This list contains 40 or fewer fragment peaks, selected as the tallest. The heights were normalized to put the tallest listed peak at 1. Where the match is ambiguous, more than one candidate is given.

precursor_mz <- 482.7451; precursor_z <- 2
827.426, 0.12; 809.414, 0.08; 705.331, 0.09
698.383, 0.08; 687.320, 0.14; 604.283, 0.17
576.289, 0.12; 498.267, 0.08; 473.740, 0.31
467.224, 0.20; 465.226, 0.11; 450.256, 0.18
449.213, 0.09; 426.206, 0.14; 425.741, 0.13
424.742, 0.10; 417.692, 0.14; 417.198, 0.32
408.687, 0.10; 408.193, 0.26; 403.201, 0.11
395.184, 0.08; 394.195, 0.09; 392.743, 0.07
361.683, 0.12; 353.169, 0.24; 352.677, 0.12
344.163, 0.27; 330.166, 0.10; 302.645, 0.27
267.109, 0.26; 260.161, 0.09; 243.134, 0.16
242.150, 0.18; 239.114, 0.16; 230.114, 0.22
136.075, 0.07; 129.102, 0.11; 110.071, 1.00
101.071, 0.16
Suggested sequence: HETVHTQL (very strong)
Formula: C41H65N13O14; Monoisotopic mass: 963.4774 Da; Cleavages seen: 6 of 7; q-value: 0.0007; From protein: Zinc finger FYVE domain-containing protein 1 (ZFYVE1, Q9HBF4); Neutral mass: 963.476 Da; Order not shown by the fragments: T3-V4
Identified fragments: imm Q at 101.07, imm H at 110.07, int(TQ) at 230.11, a2 at 239.11, y2-H2O at 242.15, y2-NH3 at 243.13, y2 at 260.16, b2 at 267.11, b5 2+ at 302.65, int(ETV) at 330.17, b6-H2O 2+ at 344.16, b6 2+ at 353.17, b7-H2O 2+ at 408.19, b7-NH3 2+ at 408.69, b7 2+ at 417.20, b4-H2O at 449.21, b4 at 467.22, precursor-H2O 2+ at 473.74, y4 at 498.27, a5 at 576.29, b5 at 604.28, b6-H2O at 687.32, y6 at 698.38, b6 at 705.33, y7-H2O at 809.41, y7 at 827.43

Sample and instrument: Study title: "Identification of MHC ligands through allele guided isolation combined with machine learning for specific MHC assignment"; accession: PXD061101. Derived from Homo sapiens. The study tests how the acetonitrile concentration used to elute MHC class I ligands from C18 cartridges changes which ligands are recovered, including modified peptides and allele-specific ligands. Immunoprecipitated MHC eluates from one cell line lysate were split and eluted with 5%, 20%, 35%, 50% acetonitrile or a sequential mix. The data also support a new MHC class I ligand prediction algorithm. Conditions of this sample: strain: LP-1; material: cell line MHC class I immunopeptides; extract: 50% acetonitrile C18 elution. Protease: none. Acquisition details: instrument Q Exactive, fragmentation HCD.